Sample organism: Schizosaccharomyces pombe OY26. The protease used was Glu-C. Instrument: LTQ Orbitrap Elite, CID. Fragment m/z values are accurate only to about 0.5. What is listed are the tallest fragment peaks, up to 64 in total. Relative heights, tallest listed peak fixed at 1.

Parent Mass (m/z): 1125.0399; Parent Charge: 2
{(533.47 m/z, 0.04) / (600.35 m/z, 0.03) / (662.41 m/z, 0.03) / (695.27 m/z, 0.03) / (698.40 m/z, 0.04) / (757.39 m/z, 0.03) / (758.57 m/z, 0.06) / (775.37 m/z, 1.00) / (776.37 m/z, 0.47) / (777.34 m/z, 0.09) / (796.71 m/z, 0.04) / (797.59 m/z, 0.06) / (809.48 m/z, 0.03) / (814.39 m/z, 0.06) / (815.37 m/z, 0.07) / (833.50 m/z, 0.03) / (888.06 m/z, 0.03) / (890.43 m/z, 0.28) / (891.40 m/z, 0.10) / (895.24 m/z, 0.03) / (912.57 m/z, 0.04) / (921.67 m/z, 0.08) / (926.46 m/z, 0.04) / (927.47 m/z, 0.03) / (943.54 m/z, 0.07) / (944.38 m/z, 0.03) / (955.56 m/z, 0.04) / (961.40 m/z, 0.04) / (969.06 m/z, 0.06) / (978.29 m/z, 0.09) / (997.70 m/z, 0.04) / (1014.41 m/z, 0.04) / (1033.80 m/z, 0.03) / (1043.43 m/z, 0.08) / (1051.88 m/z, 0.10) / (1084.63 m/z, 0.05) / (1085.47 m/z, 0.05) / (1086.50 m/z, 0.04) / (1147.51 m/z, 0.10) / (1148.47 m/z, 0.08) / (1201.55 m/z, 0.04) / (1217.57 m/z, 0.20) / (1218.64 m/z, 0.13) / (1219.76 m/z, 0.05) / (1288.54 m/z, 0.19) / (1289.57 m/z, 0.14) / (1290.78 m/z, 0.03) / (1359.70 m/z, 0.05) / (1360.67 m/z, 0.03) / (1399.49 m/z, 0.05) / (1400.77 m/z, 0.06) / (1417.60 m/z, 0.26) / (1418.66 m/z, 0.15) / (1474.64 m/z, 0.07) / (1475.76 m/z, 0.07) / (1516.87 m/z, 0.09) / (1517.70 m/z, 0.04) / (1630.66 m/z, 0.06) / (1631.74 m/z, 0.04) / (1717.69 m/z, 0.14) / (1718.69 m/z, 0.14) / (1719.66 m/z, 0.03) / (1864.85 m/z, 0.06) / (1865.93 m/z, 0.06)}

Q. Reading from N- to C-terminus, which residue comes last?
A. E, glutamate.

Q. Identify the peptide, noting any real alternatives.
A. IGTIFSNVEADPDDPNRIFE, probability 99%

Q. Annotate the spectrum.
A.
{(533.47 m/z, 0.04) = unknown / (600.35 m/z, 0.03) = unknown / (662.41 m/z, 0.03) = unknown / (695.27 m/z, 0.03) = unknown / (698.40 m/z, 0.04) = unknown / (757.39 m/z, 0.03) = y6-H2O / (758.57 m/z, 0.06) = unknown / (775.37 m/z, 1.00) = y6 / (776.37 m/z, 0.47) = y6 M+1 / (777.34 m/z, 0.09) = unknown / (796.71 m/z, 0.04) = unknown / (797.59 m/z, 0.06) = unknown / (809.48 m/z, 0.03) = unknown / (814.39 m/z, 0.06) = b8-H2O / (815.37 m/z, 0.07) = b8-NH3 / (833.50 m/z, 0.03) = unknown / (888.06 m/z, 0.03) = unknown / (890.43 m/z, 0.28) = y7 / (891.40 m/z, 0.10) = y7 M+1 / (895.24 m/z, 0.03) = unknown / (912.57 m/z, 0.04) = unknown / (921.67 m/z, 0.08) = unknown / (926.46 m/z, 0.04) = unknown / (927.47 m/z, 0.03) = unknown / (943.54 m/z, 0.07) = b9-H2O / (944.38 m/z, 0.03) = unknown / (955.56 m/z, 0.04) = unknown / (961.40 m/z, 0.04) = b9 / (969.06 m/z, 0.06) = unknown / (978.29 m/z, 0.09) = b18^2+ / (997.70 m/z, 0.04) = unknown / (1014.41 m/z, 0.04) = b10-H2O / (1033.80 m/z, 0.03) = unknown / (1043.43 m/z, 0.08) = unknown / (1051.88 m/z, 0.10) = unknown / (1084.63 m/z, 0.05) = unknown / (1085.47 m/z, 0.05) = unknown / (1086.50 m/z, 0.04) = unknown / (1147.51 m/z, 0.10) = b11 / (1148.47 m/z, 0.08) = b11 M+1 / (1201.55 m/z, 0.04) = unknown / (1217.57 m/z, 0.20) = y10 / (1218.64 m/z, 0.13) = y10 M+1 / (1219.76 m/z, 0.05) = unknown / (1288.54 m/z, 0.19) = y11 / (1289.57 m/z, 0.14) = y11 M+1 / (1290.78 m/z, 0.03) = unknown / (1359.70 m/z, 0.05) = b13 / (1360.67 m/z, 0.03) = b13 M+1 / (1399.49 m/z, 0.05) = y12-H2O / (1400.77 m/z, 0.06) = unknown / (1417.60 m/z, 0.26) = y12 / (1418.66 m/z, 0.15) = y12 M+1 / (1474.64 m/z, 0.07) = b14 / (1475.76 m/z, 0.07) = b14 M+1 / (1516.87 m/z, 0.09) = unknown / (1517.70 m/z, 0.04) = unknown / (1630.66 m/z, 0.06) = y14 / (1631.74 m/z, 0.04) = y14 M+1 / (1717.69 m/z, 0.14) = y15 / (1718.69 m/z, 0.14) = y15 M+1 / (1719.66 m/z, 0.03) = unknown / (1864.85 m/z, 0.06) = y16 / (1865.93 m/z, 0.06) = y16 M+1}